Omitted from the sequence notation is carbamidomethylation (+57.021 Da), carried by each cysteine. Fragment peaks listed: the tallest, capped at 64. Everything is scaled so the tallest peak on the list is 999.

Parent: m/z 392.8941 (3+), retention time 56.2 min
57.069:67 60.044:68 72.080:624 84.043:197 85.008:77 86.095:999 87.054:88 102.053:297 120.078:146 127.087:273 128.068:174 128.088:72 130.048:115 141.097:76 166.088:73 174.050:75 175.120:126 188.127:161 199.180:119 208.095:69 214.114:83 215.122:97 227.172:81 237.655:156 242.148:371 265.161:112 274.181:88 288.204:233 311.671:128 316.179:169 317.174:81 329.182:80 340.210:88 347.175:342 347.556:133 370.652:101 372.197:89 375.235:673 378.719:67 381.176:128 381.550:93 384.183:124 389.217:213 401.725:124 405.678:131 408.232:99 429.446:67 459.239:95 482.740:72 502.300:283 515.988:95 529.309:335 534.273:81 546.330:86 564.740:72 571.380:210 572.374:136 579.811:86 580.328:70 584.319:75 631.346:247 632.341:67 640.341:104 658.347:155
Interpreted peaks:
| m/z | ion |
|---|---|
| 175.120 | y1 +R |
| 288.204 | y2 +I |
| 375.235 | y3 +S |
| 546.330 | y4 +K[Carbamyl] |
| 242.148 | b2 +IQ |
| 389.217 | b3 +F |
| 502.300 | b4 +L |
| 631.346 | b5 +E |
| 401.725 | b6^2+ +K[Carbamyl] |
| 529.309 | y4-NH3 |
| 265.161 | y4-NH3^2+ |
| 658.347 | y5-NH3 |
| 329.182 | y5-H2O^2+ |
| 372.197 | b3-NH3 |
| 60.044 | imm. S |
| 84.043 | imm. E-H2O |
| 86.095 | imm. L/I |
| 102.053 | imm. E |
| 120.078 | imm. F |
Possible peptides: {"IQFLEK[Carbamyl]SIR": 0.90}
Mods: carbamylation on K6; Elemental formula: C53H89N15O15; Calculated mass: 1175.6663 Da; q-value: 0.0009; Observed mass: 1175.660 Da; Order not fixed by the main ion series: I1-Q2

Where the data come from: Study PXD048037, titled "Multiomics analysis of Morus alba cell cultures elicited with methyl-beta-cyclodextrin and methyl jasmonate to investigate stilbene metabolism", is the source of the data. Sample from Morus alba. Sample conditions: material: suspension culture cells; extract: total protein, phenol extraction, tryptic digest. Protease used: trypsin. How were the spectra acquired? On 6550 iFunnel Q-TOF LC/MS, using CID.